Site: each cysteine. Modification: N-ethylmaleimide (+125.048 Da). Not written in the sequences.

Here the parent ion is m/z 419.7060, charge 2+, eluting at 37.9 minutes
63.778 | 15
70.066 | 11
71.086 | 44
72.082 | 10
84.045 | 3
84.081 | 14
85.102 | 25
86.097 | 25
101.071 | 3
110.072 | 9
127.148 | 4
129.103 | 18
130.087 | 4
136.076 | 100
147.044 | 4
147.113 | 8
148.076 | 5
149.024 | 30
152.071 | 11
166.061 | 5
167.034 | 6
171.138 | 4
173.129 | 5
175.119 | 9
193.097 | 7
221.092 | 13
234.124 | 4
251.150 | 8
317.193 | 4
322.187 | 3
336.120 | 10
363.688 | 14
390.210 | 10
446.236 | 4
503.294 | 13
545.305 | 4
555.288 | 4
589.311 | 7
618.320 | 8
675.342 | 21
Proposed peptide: YGDLTNR
Posterior probability: 99%
Runners-up: -
Calculated monoisotopic mass: 837.3981 Da
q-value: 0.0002
Measured neutral mass: 837.397 Da
Assignments:
63.778 | 15 = ?
70.066 | 11 = ?
71.086 | 44 = ?
72.082 | 10 = ?
84.045 | 3 = ?
84.081 | 14 = ?
85.102 | 25 = ?
86.097 | 25 = imm. L/I
101.071 | 3 = ?
110.072 | 9 = ?
127.148 | 4 = ?
129.103 | 18 = ?
130.087 | 4 = ?
136.076 | 100 = imm. Y
147.044 | 4 = ?
147.113 | 8 = ?
148.076 | 5 = ?
149.024 | 30 = ?
152.071 | 11 = ?
166.061 | 5 = ?
167.034 | 6 = ?
171.138 | 4 = ?
173.129 | 5 = ?
175.119 | 9 = y1
193.097 | 7 = a2
221.092 | 13 = b2
234.124 | 4 = ?
251.150 | 8 = ?
317.193 | 4 = ?
322.187 | 3 = ?
336.120 | 10 = b3
363.688 | 14 = ?
390.210 | 10 = y3
446.236 | 4 = ?
503.294 | 13 = y4
545.305 | 4 = ?
555.288 | 4 = ?
589.311 | 7 = ?
618.320 | 8 = y5
675.342 | 21 = y6

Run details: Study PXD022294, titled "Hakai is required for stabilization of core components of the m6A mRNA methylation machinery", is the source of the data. The material is from Drosophila melanogaster. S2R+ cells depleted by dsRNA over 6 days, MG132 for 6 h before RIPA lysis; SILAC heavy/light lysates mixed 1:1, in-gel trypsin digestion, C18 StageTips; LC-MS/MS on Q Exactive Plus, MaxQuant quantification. Sample details: strain: S2R+; material: cells; genotype: control knockdown (lacZ dsRNA). enzyme=trypsin. Instrument and fragmentation method: Q Exactive Plus, HCD.